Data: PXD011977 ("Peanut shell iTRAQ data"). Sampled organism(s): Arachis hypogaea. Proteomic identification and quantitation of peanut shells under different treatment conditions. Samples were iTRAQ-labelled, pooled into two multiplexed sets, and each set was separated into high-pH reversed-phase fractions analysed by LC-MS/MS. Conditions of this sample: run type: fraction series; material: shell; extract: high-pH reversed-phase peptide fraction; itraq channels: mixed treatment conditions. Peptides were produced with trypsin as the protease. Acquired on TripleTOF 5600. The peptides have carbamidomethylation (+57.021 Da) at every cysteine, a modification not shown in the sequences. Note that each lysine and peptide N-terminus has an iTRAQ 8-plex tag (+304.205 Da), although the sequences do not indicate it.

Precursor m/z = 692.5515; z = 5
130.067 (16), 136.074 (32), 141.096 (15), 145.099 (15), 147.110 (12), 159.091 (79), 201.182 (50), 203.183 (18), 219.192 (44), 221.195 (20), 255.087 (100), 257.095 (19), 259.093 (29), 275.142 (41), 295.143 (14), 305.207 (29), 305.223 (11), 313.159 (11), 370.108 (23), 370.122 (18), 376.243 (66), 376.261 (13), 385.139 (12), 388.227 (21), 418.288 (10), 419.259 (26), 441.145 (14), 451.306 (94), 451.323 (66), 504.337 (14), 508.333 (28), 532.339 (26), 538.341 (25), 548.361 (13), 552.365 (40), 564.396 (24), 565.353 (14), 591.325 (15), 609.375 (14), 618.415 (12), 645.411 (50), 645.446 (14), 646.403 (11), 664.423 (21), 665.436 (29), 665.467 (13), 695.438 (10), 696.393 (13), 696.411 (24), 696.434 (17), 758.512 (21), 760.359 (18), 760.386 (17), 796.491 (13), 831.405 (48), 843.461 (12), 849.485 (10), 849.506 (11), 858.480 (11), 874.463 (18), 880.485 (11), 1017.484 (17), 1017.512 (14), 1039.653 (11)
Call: APN[+0.9840]GDAWVEAN[+0.9840]GQQYSPSQIGAFVLTK, probability 60% or APN[+0.9840]GDAWVEANGQQYSPSQ[+0.9840]IGAFVLTK, probability 10% or APN[+0.9840]GDAWVEANGQQYSPSQIGAFVLTK selected as M+1, probability 5%
Precursor neutral mass: 3457.721 Da
Fragment ions for the leading candidate: Y immonium (136.074), W immonium (159.091), b1 (376.243), y1 (451.323), y2 (552.365), b5 (760.386), b6 (831.405), y13-NH3^2 (849.485), b7 (1017.484), y7 (1039.653)